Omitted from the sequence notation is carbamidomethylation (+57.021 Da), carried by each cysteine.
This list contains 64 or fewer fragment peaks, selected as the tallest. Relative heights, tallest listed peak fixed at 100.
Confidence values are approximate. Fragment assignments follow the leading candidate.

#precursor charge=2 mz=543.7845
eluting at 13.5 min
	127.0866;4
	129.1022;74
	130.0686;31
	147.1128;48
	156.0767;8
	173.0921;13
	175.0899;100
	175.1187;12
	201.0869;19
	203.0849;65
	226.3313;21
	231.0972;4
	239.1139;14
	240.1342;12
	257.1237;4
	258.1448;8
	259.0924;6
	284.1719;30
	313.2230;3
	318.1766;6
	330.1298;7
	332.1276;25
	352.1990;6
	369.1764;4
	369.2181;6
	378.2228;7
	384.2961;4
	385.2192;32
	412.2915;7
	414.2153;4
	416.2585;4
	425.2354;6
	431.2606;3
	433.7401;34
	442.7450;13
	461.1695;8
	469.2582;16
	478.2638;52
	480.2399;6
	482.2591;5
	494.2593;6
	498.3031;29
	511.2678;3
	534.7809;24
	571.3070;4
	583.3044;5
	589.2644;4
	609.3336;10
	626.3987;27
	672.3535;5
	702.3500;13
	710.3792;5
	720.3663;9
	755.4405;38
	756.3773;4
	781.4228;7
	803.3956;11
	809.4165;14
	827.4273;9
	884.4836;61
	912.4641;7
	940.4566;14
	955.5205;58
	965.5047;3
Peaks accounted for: y1 +K (147.1128) | y2 +H (284.1719) | y3 +T (385.2192) | y4 +L (498.3031) | y5 +K (626.3987) | y6 +E (755.4405) | y6++ (378.2228) | y7 +E (884.4836) | y7++ (442.7450) | y8 +A (955.5205) | y8++ (478.2638) | b2 +MA (203.0849) | b3 +E (332.1276) | b4 +E (461.1695) | b5 +K (589.2644) | b6 +L (702.3500) | b7 +T (803.3956) | b8 +H (940.4566) | y1-H2O (129.1022) | y6-H2O++ (369.2181) | y7-H2O++ (433.7401) | y8-H2O++ (469.2582) | a2 (175.0899) | a8 (912.4641) | prec-H2O++ (534.7809) | internal AE-CO (173.0921) | internal AE (201.0869) | internal EE-CO (231.0972) | internal TH (239.1139) | internal EK-H2O (240.1342) | internal EK (258.1448) | internal EE (259.0924) | internal AEE (330.1298) | internal LTH (352.1990)
Candidate peptides:
#1 MAEEKLTHK, probability 99%
Mods: none | Elemental formula: C46H79N13O15S | Matched intensity: 80% | Cleavages seen: 8 of 8

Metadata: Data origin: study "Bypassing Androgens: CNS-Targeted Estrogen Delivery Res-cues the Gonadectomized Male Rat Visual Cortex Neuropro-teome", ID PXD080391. Sample organism: Rattus norvegicus. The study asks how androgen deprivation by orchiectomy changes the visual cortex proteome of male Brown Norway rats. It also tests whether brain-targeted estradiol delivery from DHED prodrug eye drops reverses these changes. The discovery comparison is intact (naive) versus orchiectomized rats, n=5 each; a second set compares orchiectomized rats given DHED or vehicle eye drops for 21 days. Sample details: strain: Brown Norway; material: visual cortex. Proteolysis: trypsin. For these measurements the instrument was Orbitrap Exploris 480.